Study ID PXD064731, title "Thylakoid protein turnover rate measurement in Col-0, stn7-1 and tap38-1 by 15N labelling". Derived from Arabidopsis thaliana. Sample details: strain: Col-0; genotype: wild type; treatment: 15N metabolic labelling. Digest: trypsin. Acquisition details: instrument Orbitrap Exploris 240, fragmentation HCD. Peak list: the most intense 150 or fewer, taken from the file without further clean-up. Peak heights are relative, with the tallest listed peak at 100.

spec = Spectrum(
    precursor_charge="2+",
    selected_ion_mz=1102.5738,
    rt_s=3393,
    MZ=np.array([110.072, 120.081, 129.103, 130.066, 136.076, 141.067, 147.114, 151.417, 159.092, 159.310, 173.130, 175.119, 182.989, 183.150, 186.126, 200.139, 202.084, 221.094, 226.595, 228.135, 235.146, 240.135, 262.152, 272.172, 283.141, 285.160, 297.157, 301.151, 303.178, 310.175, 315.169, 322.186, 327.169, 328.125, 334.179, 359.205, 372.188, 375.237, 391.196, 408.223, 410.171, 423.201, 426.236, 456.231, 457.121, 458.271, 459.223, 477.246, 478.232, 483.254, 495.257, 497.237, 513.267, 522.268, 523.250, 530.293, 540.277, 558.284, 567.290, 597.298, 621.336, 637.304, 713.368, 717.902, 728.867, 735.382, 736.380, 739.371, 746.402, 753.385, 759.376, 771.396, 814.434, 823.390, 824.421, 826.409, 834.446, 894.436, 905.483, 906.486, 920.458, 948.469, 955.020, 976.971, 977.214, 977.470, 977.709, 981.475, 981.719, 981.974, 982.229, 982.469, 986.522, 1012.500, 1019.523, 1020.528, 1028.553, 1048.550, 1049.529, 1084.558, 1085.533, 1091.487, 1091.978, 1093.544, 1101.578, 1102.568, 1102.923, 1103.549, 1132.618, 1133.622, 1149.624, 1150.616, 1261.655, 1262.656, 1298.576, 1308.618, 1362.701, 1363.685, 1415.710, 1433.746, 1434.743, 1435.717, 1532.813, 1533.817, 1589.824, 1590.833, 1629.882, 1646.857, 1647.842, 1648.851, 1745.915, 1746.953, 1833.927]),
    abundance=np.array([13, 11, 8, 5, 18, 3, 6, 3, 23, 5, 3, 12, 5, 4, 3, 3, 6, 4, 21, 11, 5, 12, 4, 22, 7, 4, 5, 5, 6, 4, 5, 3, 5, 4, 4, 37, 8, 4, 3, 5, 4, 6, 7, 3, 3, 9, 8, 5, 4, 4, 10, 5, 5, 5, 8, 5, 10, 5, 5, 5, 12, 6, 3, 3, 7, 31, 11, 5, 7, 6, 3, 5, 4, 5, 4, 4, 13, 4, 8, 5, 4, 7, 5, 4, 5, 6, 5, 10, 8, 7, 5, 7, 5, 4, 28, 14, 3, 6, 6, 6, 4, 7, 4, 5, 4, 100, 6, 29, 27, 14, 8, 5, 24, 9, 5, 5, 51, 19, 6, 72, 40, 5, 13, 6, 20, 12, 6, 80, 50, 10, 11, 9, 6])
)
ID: GSLNSVGGVATEINAVNYVSPR (confidence 99%)
Molecular formula: C94H154N28O33
Intensity explained: 58%
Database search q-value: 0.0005
Protein's organism: Arabidopsis thaliana
Fragment assignments: p(2+) 1102.568 | y(16) 1646.857 | y(13) 1433.746 | y(12) 1362.701 | y(13) isotope 1434.743 | y(3) 359.205 | y(6) 735.382 | y(9) 1019.523 | y(10) 1132.618 | y(11) 1261.655 | y(2) 272.172 | y(15) 1589.824 | Y immonium 136.076 | y(9) isotope 1020.528 | y(10) isotope 1133.622 | y(7) 834.446 | y(14) 1532.813 | y(1) 175.119 | y(15) isotope 1590.833 | b(3)-18 240.135 | y(5) 621.336 | y(6) isotope 736.380 | y(17) 1745.915 | int(LN) 228.135 | b(6)-18 540.277 | y(4) 458.271 | y(11) isotope 1262.656 | y(8) 905.483 | b(5) 459.223 | b(4) 372.188 | int(NSV-18) 283.141 | y(13)-18 1415.710 | y(14) isotope 1533.817 | b(9)-18 753.385 | int(NS) 202.084 | b(7)-18 597.298 | p-18(2+) 1093.544 | y(8) isotope 906.486 | a(6) 530.293 | b(6) 558.284 | b(9) 771.396 | int(NSV) 301.151 | b(10)-18 824.421 | int(LN-28) 200.139